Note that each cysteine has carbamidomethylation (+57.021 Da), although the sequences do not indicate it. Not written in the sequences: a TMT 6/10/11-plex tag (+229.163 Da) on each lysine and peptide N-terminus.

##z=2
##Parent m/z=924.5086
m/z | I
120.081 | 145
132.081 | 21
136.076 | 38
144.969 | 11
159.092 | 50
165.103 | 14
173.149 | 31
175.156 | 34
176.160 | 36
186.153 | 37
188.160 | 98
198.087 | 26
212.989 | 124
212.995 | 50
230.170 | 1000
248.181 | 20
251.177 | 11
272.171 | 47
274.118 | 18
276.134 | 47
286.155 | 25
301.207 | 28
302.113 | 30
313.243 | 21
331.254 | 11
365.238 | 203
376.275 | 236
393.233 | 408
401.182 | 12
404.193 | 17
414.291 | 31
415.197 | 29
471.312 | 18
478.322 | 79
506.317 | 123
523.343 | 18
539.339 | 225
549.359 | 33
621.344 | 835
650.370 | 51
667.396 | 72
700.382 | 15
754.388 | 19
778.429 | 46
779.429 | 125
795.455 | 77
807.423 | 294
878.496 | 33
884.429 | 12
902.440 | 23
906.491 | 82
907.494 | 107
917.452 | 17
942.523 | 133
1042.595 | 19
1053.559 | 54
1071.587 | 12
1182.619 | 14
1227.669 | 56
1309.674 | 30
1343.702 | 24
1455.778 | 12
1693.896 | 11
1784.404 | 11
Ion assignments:
376.28 y1
539.34 y2
667.40 y3
795.46 y4
942.52 y5
621.34 y7(2+)
1455.78 y9
393.23 b1
906.49 b5
1053.56 b6
1309.67 b8
650.37 y3-NH3
778.43 y4-NH3
365.24 a1
878.50 a5
274.12 internal DW-CO
276.13 internal FQ
302.11 internal DW
401.18 internal VDW
404.19 internal FQQ
415.20 internal DWI
120.08 imm F
136.08 imm Y
159.09 imm W
230.17 whole tag
Possible peptides:
1) YVDWIFQQYK: very high
PTMs: only the fixed ones; Theoretical neutral mass: 1847.0024 Da; Precursor mass error: +0.2 ppm; Order taken from the database: V2-D3, W4-I5

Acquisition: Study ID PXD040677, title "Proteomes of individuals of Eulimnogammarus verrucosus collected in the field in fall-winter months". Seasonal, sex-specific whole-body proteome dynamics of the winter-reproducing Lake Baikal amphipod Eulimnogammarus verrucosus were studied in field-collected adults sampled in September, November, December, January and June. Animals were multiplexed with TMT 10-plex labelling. Enzymatic digestion was performed using trypsin. The measurements were made on Q Exactive HF. Where isotope peaks gave a fragment's charge, it was converted to its singly charged m/z.